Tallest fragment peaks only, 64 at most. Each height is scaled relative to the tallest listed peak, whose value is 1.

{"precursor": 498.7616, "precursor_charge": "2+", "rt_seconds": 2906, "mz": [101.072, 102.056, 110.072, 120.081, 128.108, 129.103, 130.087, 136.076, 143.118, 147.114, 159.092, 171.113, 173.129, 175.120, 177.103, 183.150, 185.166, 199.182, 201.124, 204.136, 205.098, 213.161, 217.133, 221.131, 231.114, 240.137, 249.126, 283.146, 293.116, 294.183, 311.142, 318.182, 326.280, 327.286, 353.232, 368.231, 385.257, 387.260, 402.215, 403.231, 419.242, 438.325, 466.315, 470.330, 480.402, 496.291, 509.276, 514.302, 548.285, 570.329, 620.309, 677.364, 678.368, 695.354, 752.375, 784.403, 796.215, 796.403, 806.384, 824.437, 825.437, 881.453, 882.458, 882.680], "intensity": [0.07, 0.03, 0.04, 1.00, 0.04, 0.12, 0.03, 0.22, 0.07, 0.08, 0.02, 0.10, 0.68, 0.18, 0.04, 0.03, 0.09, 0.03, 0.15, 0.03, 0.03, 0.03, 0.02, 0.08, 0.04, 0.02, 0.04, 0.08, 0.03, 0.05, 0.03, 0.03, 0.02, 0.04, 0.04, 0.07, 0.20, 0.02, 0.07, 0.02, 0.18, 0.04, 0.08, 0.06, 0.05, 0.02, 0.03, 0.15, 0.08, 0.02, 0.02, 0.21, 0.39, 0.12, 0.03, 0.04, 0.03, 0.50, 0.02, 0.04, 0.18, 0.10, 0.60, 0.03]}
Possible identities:
- TVTFEPFR	confident
PTMs: none; Intensity explained: 45%; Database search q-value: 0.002; Taxon: Saccharomyces cerevisiae; Measured neutral mass: 995.509 Da
Interpreted peaks: {"y1": 175.120, "y3": 419.242, "y4": 548.285, "y5": 695.354, "y6": 796.403, "b2": 201.124, "y3-17": 402.215, "a2": 173.129, "TF-28 internal": 221.131, "TF-18 internal": 231.114, "TF internal": 249.126, "Imm-E": 102.056, "Imm-F": 120.081}
Further peaks fit a co-eluting peptide: LGFYEPIR [z=2] - b2 171.113, b3 318.182, y3 385.257, y4 514.302, y5 677.364, y6 824.437, y7 881.453

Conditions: Sample organism: Saccharomyces cerevisiae. Experimental condition: material: mitochondria; genotype: fmp40 deletion; method: Orbitrap Exploris 480, DDA positive mode. The digest was prepared with trypsin. The fragments were produced by HCD.